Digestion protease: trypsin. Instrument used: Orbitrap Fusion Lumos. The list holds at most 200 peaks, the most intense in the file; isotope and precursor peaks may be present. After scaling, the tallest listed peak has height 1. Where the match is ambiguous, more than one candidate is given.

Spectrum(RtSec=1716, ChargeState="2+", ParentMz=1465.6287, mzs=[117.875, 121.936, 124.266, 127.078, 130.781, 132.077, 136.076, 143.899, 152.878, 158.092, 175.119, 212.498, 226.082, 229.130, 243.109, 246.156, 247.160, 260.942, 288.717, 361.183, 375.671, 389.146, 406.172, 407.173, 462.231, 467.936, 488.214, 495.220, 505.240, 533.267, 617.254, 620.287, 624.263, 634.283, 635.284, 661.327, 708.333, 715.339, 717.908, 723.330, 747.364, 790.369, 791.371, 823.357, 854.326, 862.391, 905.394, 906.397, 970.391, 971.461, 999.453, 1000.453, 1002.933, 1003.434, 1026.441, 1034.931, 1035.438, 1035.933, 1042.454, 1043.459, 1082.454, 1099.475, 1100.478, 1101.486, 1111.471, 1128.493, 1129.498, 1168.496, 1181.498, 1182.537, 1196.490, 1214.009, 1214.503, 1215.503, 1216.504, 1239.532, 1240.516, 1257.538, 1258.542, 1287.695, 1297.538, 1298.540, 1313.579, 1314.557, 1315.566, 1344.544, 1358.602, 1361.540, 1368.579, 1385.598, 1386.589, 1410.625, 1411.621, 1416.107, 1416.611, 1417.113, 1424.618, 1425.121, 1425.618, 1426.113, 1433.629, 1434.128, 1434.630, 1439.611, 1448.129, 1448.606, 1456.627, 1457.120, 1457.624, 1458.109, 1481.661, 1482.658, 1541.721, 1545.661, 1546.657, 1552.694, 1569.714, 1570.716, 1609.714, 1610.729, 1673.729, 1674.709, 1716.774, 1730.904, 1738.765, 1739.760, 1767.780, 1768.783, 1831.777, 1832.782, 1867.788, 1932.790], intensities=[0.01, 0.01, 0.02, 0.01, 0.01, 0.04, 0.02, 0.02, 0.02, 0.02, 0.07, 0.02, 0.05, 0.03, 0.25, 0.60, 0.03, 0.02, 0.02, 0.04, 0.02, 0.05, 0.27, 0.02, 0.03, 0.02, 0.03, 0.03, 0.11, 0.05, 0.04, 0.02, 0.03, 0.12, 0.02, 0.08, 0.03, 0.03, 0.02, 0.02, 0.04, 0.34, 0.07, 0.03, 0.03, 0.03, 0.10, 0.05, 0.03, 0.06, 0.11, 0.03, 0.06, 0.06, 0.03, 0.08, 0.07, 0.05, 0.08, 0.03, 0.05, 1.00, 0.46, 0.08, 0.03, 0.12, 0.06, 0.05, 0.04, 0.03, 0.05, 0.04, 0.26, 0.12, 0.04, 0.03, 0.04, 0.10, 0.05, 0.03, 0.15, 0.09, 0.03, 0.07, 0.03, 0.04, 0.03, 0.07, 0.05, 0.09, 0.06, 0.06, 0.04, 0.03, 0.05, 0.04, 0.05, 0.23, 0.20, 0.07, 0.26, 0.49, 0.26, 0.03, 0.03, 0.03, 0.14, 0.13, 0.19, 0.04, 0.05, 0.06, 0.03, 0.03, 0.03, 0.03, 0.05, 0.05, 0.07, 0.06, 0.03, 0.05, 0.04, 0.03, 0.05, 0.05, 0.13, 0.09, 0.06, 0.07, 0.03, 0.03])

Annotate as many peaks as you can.
y1 = 175.119, y2 = 246.156, y3 = 361.183, y4 = 462.231, y5 = 533.267, y6 = 661.327, y7 = 790.369, y8 = 905.394, y9 = 1042.454, y10 = 1099.475, y11 = 1214.503, y12 = 1361.540, y14 = 1545.661, y16 = 1673.729, y19++ = 1034.931, b2 = 243.109, b3 = 406.172, b4 = 505.240, b5 = 634.283, b6 = 747.364, b7 = 862.391, b8 = 999.453, b9 = 1128.493, b10 = 1257.538, b11 = 1314.557, b12 = 1385.598, b13 = 1456.627, b14 = 1569.714, b16 = 1831.777, y1-NH3 = 158.092, y2-NH3 = 229.130, y10-NH3 = 1082.454, y11-H2O = 1196.490, y13-CH4SO = 1410.625, y14-CH4SO = 1481.661, y16-CH4SO = 1609.714, y17-CH4SO = 1738.765, y19-CH4SO++ = 1002.933, b2-NH3 = 226.082, b3-NH3 = 389.146, b4-NH3 = 488.214, b5-NH3 = 617.254, b9-NH3 = 1111.471, b10-H2O = 1239.532, b10-NH3 = 1240.516, b11-NH3 = 1297.538, b12-NH3 = 1368.579, b13-NH3 = 1439.611, b14-NH3 = 1552.694, b16-CH4SO = 1767.780, a8 = 971.461, a14 = 1541.721, precursor-CH4SO++ = 1433.629, EIDH internal = 495.220, Imm-Y = 136.076, y2 isotope = 247.160, b3 isotope = 407.173, b5 isotope = 635.284, y7 isotope = 791.371, y8 isotope = 906.397, b8 isotope = 1000.453, y19-CH4SO++ isotope = 1003.434, y19++ isotope = 1035.438, y19++ 2nd isotope = 1035.933, y9 isotope = 1043.459, y10 isotope = 1100.478, y10 2nd isotope = 1101.486, b9 isotope = 1129.498, y11 isotope = 1215.503, y11 2nd isotope = 1216.504, b10 isotope = 1258.542, b11-NH3 isotope = 1298.540, b11 isotope = 1315.566, b12 isotope = 1386.589, y13-CH4SO isotope = 1411.621, precursor-CH4SO++ isotope = 1434.128, precursor-CH4SO++ 2nd isotope = 1434.630, b13 isotope = 1457.624, y14-CH4SO isotope = 1482.658, y14 isotope = 1546.657, b14 isotope = 1570.716, y16-CH4SO isotope = 1610.729, y17-CH4SO isotope = 1739.760, b16-CH4SO isotope = 1768.783, b16 isotope = 1832.782

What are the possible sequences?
{"NQYVEIDHEEGAAIM(+15.99)N(+0.98)GHDEQATDAR": "high, 99%"}